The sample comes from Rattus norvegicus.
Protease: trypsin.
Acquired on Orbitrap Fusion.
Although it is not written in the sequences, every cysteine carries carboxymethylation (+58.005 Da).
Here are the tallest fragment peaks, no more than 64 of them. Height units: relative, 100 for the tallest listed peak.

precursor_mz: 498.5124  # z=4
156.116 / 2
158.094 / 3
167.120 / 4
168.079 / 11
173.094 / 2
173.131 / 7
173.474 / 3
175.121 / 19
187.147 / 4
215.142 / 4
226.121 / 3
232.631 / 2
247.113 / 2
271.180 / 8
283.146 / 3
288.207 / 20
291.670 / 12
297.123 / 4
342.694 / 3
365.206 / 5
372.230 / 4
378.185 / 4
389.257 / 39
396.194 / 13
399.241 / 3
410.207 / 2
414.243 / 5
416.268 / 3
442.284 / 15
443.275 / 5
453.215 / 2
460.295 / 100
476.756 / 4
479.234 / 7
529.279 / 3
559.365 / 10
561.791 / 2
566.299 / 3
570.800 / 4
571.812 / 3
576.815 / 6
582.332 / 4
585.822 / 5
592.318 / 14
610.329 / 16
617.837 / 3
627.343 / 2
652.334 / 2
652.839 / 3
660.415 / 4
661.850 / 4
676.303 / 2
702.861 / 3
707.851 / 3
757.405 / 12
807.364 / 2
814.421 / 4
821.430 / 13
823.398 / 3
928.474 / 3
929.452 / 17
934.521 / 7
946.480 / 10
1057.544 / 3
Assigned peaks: no assignments
Candidates: none found